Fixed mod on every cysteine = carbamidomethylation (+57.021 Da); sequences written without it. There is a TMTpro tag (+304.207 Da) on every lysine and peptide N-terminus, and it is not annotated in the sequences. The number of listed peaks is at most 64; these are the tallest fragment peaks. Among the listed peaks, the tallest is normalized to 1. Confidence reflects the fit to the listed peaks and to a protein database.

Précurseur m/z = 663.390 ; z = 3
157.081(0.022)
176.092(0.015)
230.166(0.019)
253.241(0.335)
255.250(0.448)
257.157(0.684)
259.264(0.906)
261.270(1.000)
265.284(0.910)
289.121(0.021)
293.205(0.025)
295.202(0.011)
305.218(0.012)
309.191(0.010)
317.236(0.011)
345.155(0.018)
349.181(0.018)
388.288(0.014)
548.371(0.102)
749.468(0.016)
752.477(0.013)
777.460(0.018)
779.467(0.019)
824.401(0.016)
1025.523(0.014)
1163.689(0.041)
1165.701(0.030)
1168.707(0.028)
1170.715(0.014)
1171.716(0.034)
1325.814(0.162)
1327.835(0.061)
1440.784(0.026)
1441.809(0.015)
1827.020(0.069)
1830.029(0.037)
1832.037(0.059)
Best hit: SSSGSGGPSKPK
Conf.: 60%
Alternative assignments: another sequence or form (40%)
Fragment matches:
y2: 548.371
b7: 824.401
b10: 1440.784

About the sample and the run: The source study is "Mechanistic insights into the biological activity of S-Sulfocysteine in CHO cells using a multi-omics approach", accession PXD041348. The sample material stems from Cricetulus griseus. The sample: run type: fraction series; strain: CHO-K1 GS; material: cells; extract: tryptic peptides, high pH reversed-phase fraction; fraction: fraction 4. The digest was prepared with trypsin. Instrument used: timsTOF Pro.